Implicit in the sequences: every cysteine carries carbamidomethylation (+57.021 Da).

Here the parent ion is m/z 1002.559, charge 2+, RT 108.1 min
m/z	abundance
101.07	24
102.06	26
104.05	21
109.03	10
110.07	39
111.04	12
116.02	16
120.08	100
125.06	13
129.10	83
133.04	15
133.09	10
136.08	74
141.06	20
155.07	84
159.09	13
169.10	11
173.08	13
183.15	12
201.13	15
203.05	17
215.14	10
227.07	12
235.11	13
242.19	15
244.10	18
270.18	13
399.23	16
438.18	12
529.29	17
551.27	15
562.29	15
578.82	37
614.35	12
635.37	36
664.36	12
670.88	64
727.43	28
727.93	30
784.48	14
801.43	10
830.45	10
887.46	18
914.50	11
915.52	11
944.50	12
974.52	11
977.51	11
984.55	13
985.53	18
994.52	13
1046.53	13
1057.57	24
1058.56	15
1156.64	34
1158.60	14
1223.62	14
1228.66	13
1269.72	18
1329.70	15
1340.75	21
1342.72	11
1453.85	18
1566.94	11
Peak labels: 104.05 is M immonium | 133.04 is C(cam) immonium | 270.18 is internal GLV | 438.18 is y5 | 529.29 is b10(2+) | 551.27 is y6 | 578.82 is b11(2+) | 635.37 is b12(2+) | 664.36 is y7 | 670.88 is b13(2+) | 727.43 is b14(2+) | 727.93 is b14(2+) M+1 | 830.45 is y9-H2O | 887.46 is b8 | 1057.57 is b10 | 1156.64 is b11 | 1269.72 is b12 | 1340.75 is b13 | 1453.85 is b14 | 1566.94 is b15
Best match: AARALCMLGLVLALLSSSSA [90%]
Molecular formula: C86H154N24O26S2; Calculated monoisotopic mass: 2003.0908 Da; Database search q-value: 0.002; Protein match: Trefoil factor 3 (TFF3, Q07654); Organism: Homo sapiens; Precursor neutral mass: 2003.103 Da; Order taken from the database: A1-L8, G9-L10, S16-A20

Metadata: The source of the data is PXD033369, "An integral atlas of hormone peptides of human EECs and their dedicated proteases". Species sampled: Homo sapiens. Experimental condition: genotype: PCSK1 and PCSK2 double knockout. Protein cleavage by trypsin. Run on Orbitrap Exploris 480.